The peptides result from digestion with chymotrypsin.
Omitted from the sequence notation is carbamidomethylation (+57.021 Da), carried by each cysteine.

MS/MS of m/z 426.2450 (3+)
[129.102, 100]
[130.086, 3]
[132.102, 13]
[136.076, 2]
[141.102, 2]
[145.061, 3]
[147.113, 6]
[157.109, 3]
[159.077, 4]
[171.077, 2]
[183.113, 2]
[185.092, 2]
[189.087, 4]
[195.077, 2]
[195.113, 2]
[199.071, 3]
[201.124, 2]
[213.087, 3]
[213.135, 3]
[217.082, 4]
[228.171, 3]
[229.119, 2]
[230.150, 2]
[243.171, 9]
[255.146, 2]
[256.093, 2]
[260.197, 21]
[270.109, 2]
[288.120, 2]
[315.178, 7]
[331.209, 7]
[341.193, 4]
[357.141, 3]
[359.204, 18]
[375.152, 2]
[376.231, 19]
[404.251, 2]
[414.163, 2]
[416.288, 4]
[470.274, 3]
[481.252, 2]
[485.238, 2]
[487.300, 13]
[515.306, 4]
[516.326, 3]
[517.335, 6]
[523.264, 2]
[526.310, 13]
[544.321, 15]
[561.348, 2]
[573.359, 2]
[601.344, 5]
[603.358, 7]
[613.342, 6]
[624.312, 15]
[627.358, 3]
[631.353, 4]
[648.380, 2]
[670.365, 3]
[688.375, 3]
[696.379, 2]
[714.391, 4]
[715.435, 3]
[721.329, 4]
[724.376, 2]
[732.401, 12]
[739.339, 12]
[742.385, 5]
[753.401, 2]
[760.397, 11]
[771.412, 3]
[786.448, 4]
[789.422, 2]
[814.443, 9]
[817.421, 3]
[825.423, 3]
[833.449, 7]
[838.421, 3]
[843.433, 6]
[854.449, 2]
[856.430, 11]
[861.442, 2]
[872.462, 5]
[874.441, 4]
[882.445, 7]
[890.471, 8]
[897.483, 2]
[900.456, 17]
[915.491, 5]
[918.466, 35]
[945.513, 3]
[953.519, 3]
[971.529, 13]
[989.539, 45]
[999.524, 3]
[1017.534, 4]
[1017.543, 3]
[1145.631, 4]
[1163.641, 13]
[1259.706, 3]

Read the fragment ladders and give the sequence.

At charge 3+, a precursor m/z of 426.2450 gives a neutral mass of 1275.713 Da.

y ions, from the C-terminus, starting at water plus a proton (19.018):
y1 132.102: +113.084 = L/I
y2 260.197: +128.095 = K
y ion 416.288: +156.091 = possibly R, or G + V (order not shown)
y ion 517.335: +101.047 = T
Subtracting the last y ion from MH+: 759.39 = a gap (residues unknown)

b ions, from the N-terminus, starting at a proton (1.007):
b ion 359.204: +358.197 = a gap (residues unknown)
b ion 487.300: +128.096 = K
b ion 544.321: +57.021 = G
b ion 631.353: +87.032 = S
b ion 760.397: +129.044 = E
b ion 861.442: +101.045 = T
b ion 918.466: +57.024 = G
b ion 1017.534: +99.068 = V
b ion 1145.631: +128.097 = K
From the last b ion to the whole peptide (MH+, less water): 113.08 = L/I

These singly charged ions give only part of the sequence: (358.197 Da)KGSETGVKL. Read L as L or I.

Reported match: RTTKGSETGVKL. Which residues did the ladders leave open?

RTT weighs 358.196, for the gap of 358.197.
Total: 1275.715 Da calculated, 1275.713 Da from the precursor.

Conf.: high, 99%
Matched peaks:
mz,ion
132.102,y_1
243.171,y_2-NH3
260.197,y_2
270.109,int ETG-H2O
288.120,int ETG
315.178,y_6-NH3++
331.209,a_3
341.193,b_3-H2O
359.204,b_3
375.152,int GSET
416.288,y_4
470.274,b_4-NH3
487.300,b_4
516.326,a_5
517.335,y_5
526.310,b_5-H2O
544.321,b_5
603.358,a_6
613.342,b_6-H2O
631.353,b_6
732.401,a_7
742.385,b_7-H2O
760.397,b_7
833.449,a_8
843.433,b_8-H2O
861.442,b_8
890.471,a_9
900.456,b_9-H2O
918.466,b_9
989.539,a_10
999.524,b_10-H2O
1017.534,b_10
1145.631,b_11